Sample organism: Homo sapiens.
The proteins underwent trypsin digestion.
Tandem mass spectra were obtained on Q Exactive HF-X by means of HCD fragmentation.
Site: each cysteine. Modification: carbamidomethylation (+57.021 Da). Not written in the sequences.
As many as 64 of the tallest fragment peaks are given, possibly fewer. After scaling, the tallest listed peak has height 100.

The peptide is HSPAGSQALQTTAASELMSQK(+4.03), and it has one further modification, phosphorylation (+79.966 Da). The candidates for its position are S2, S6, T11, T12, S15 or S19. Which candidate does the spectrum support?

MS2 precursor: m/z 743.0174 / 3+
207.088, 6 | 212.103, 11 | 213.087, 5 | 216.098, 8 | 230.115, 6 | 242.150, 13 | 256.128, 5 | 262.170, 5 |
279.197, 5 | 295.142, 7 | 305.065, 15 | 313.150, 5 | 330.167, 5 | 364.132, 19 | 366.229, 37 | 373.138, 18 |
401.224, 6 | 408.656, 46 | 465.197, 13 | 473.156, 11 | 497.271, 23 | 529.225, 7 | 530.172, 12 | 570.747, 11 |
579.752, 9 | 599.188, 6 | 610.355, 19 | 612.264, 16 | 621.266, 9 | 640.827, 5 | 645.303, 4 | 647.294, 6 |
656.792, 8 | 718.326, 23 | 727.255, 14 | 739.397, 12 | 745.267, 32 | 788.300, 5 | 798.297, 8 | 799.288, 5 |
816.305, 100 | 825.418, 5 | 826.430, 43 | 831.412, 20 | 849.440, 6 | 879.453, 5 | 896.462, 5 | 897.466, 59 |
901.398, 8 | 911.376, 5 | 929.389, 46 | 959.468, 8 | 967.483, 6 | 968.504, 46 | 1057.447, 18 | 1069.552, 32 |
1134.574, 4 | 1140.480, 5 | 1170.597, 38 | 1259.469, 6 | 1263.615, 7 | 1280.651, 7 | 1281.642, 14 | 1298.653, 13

With the modification at S2, the peptide reads HS(+79.97)PAGSQALQTTAASELMSQK(+4.03). With the modification on S2 there is a fit to b2 at 305.065, b4 at 473.156 and b5 at 530.172; with it on S6 there is not. Looking at b8²⁺ at 408.656, b8 at 816.305 and b9 at 929.389, the match is with S2, not with T11. Localization to S2 is in line with b8²⁺ at 408.656, b8 at 816.305 and b9 at 929.389; localization to T12 is not.

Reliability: 99%
Interpreted peaks: 816.305: b8; 897.466: y8; 968.504: y9; 408.656: b8²⁺; 929.389: b9; 826.430: y7; 1170.597: y11; 366.229: y3; 1069.552: y10; 745.267: b7; 718.326: b8-H3PO4; 497.271: y4; 831.412: b9-H3PO4; 610.355: y5; 364.132: b7-H2O²⁺; 1057.447: b10; 373.138: b7²⁺; 305.065: b2; 727.255: b7-H2O; 1281.642: y12-NH3; 242.150: int. LQ; 465.197: b9²⁺; 1298.653: y12; 530.172: b5; 739.397: y6; 212.103: int. QT-H2O; 570.747: b11-H2O²⁺; 473.156: b4; 579.752: b11²⁺; 621.266: b12-H2O²⁺; 216.098: int. SQ; 959.468: b10-H3PO4; 901.398: a9; 656.792: b13-H2O²⁺; 798.297: b8-H2O; 529.225: b10²⁺; 1280.651: y12-H2O; 230.115: int. QT; 207.088: b2-H3PO4; 849.440: y16²⁺; 647.294: b7-H3PO4; 262.170: y2-NH3; 330.167: int. SEL; 640.827: y12-H2O²⁺; 911.376: b9-H2O; 879.453: y8-H2O; 279.197: y2; 313.150: int. PAGS; 1140.480: b11-H2O